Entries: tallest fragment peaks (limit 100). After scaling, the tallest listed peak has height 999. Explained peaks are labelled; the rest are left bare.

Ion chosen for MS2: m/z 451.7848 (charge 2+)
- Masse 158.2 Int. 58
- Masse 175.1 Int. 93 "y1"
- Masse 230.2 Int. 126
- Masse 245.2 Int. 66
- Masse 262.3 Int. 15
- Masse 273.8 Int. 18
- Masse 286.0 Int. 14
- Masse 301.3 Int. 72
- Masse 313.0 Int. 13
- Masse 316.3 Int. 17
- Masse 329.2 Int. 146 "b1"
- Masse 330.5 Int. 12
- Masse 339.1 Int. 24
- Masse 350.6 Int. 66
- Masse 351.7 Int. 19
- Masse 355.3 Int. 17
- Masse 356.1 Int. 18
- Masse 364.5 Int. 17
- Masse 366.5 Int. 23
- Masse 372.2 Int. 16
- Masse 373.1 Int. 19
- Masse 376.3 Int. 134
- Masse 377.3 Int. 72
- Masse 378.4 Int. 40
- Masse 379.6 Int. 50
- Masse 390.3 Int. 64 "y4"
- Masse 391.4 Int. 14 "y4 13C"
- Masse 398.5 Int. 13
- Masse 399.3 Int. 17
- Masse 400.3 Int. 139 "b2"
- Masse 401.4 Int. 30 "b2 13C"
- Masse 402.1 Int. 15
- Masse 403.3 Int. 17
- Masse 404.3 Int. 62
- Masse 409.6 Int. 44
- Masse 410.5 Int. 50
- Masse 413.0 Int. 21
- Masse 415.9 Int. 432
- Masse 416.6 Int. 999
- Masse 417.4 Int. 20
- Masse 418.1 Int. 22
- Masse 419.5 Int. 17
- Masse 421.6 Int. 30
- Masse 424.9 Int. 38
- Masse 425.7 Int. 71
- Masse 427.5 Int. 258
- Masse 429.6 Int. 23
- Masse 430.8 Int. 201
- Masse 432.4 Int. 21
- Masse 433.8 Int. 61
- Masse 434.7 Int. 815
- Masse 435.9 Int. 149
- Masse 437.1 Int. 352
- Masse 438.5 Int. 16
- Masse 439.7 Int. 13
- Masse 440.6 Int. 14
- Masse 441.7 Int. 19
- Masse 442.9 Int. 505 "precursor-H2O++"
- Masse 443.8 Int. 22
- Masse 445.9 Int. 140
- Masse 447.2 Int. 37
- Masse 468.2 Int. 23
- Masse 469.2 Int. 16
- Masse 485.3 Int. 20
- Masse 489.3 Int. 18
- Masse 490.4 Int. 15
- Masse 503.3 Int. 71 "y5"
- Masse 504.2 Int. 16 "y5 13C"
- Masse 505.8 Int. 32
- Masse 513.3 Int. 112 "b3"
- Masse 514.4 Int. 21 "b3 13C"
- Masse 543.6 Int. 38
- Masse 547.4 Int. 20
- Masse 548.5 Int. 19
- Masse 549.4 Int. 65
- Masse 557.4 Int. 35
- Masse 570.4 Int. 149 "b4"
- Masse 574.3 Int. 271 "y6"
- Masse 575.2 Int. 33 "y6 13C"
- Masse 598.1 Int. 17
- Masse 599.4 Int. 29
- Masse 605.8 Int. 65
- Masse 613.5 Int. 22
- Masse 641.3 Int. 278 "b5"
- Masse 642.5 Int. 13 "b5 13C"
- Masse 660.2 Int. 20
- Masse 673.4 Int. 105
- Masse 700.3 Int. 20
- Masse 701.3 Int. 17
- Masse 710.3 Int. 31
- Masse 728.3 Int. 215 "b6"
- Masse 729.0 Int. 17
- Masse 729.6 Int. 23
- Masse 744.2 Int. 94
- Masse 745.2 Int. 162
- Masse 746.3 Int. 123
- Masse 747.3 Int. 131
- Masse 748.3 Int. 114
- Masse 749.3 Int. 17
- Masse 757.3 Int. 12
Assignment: [TMT6plex]-VAIGASR - secure, 99%
Modified residues: a TMT 6/10/11-plex tag on the N-terminus; Formula: C36[13C]4H72N11[15N]O11; Explained intensity: 26%; Bonds covered: 6 of 6

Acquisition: The sample originates from Mus musculus. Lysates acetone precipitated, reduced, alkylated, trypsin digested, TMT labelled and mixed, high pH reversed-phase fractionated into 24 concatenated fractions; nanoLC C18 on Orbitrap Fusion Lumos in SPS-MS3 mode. The peptides come from proteins digested with trypsin. Precursor fragmentation: CID. MS2 resolution: low (0.5 m/z tolerance).